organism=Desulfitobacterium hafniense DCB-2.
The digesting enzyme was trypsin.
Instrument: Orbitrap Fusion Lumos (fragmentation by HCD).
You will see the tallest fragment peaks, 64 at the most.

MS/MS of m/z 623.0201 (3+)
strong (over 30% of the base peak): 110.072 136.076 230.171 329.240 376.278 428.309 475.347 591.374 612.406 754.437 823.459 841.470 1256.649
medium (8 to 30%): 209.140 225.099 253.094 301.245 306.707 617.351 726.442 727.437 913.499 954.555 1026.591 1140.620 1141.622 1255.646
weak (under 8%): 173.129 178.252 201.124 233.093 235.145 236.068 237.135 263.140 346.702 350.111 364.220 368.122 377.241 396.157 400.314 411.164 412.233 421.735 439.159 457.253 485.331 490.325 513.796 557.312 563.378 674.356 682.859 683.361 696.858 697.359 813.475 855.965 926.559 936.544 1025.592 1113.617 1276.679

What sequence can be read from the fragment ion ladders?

Precursor neutral mass is 1866.038 Da (m/z 623.0201, charge state 3+).

Start at 19.018 (water plus a proton) and follow the y series from the C-terminus:
y1 376.278: +357.260 = K(+229.16)
y2 475.347: +99.069 = V
y3 612.406: +137.059 = H
y4 727.437: +115.031 = D
y(n) 913.499: +186.062 = a gap that may be W, or A + D, or E + G (this step gives no order)
y(n) 1026.591: +113.092 = L/I
y(n) 1113.617: +87.026 = S
y(n) 1276.679: +163.062 = Y
Last y ion to MH+: 590.37 = a gap, left open

Reading from the N-terminal end, the b series starts at a proton (1.007):
b1 329.240: +328.233 = V with the terminal +229.16
b2 428.309: +99.069 = V
b3 591.374: +163.065 = Y
b4 754.437: +163.063 = Y
b5 841.470: +87.033 = S
b6 954.555: +113.085 = L/I
b7 1025.592: +71.037 = A
b8 1140.620: +115.028 = D
b9 1255.646: +115.026 = D
Between the last b ion and the whole peptide (MH+ - H2O): 593.39 = a gap, left open

Matched to (tmt)-VVYYSLADDHVK(tmt), 1866.029 Da calc. The steps do not tell L from I, so the letters chosen there are not shown by the ladders.

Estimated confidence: confident
Fragment ions:
110.072 imm. H
136.076 imm. Y
173.129 internal-SL-CO
201.124 internal-SL
209.140 internal-HV-CO
225.099 internal-DH-CO
230.171 whole tag
235.145 internal-VY-CO
237.135 internal-HV
253.094 internal-DH
263.140 internal-VY
301.245 a(1)
306.707 y(3)^2
329.240 b(1)
364.220 y(4)^2
368.122 internal-DDH
376.278 y(1)
400.314 a(2)
421.735 y(5)^2
428.309 b(2)
439.159 internal-ADDH
457.253 y(6)^2
475.347 y(2)
513.796 y(7)^2
557.312 y(8)^2
563.378 a(3)
591.374 b(3)
612.406 y(3)
696.858 b(10)^2
726.442 a(4)
727.437 y(4)
754.437 b(4)
813.475 a(5)
823.459 b(5)-H2O
841.470 b(5)
913.499 y(6)
926.559 a(6)
936.544 b(6)-H2O
954.555 b(6)
1025.592 b(7)
1026.591 y(7)
1113.617 y(8)
1140.620 b(8)
1141.622 b(8)+i
1255.646 b(9)
1256.649 b(9)+i
1276.679 y(9)